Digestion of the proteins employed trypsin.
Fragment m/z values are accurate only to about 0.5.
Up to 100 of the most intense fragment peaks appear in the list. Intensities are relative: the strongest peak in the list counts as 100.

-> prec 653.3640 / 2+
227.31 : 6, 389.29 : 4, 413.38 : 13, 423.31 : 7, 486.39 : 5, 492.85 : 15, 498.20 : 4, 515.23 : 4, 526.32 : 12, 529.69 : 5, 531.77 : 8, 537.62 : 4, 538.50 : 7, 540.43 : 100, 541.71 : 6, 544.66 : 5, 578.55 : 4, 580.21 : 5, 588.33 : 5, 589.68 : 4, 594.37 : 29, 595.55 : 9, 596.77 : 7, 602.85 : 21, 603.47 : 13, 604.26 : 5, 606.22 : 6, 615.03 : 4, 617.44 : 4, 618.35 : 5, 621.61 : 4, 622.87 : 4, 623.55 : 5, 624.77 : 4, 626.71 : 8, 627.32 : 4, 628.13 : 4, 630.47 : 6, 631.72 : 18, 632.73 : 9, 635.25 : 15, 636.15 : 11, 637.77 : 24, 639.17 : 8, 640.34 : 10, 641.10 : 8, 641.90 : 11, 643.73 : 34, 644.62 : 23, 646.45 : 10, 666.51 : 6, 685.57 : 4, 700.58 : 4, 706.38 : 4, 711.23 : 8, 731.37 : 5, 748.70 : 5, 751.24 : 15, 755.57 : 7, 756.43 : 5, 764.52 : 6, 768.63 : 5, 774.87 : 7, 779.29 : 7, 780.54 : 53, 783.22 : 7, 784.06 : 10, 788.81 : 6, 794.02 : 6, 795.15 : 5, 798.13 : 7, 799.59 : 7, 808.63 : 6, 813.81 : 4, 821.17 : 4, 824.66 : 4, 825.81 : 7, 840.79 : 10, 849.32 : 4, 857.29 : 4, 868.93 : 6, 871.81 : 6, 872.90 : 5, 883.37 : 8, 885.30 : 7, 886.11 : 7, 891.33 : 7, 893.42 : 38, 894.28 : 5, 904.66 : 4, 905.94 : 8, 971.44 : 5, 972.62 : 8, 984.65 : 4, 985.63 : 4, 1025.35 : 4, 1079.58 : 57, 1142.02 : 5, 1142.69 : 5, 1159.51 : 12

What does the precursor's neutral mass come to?
From (m/z − 1.00728) × 2 we get 1304.713 Da.

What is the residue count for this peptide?
10 residues long.

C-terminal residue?
Lysine, symbol K.

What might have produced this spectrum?
LLWLNQDYIK - 99%

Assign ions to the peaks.
- y(3), 423.31
- y(6), 780.54
- y(7), 893.42
- y(8), 1079.58
- y(8)++, 540.43
- b(3), 413.38
- b(4), 526.32
- b(5), 640.34
- b(7), 883.37
- b(9), 1159.51
- y(7) iso1, 894.28

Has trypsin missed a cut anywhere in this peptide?
Zero.